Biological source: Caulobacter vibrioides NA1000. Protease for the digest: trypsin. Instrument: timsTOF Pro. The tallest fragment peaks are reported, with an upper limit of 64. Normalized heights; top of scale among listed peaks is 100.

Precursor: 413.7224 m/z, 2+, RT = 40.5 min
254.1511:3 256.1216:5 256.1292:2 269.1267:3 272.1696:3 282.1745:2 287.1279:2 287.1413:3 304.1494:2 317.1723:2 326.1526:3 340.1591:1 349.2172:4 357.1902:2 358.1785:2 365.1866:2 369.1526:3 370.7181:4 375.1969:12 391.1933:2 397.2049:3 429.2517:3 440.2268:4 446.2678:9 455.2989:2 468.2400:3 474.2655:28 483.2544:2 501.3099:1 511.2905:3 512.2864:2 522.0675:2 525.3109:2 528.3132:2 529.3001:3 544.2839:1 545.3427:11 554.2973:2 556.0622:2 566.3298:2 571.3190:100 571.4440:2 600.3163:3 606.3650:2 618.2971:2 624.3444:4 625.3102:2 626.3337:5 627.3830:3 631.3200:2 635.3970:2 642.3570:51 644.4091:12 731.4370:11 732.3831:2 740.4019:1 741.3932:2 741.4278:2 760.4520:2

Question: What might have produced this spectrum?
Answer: SPAPVAER
Estimated probability: 95%

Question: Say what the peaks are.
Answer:
256.1292 → b3
357.1902 → y3-H2O
375.1969 → y3
397.2049 → internal PVAE
474.2655 → y4
554.2973 → y5-NH3
571.3190 → y5
624.3444 → y6-H2O
642.3570 → y6

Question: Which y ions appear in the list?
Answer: y3, y4, y5 and y6.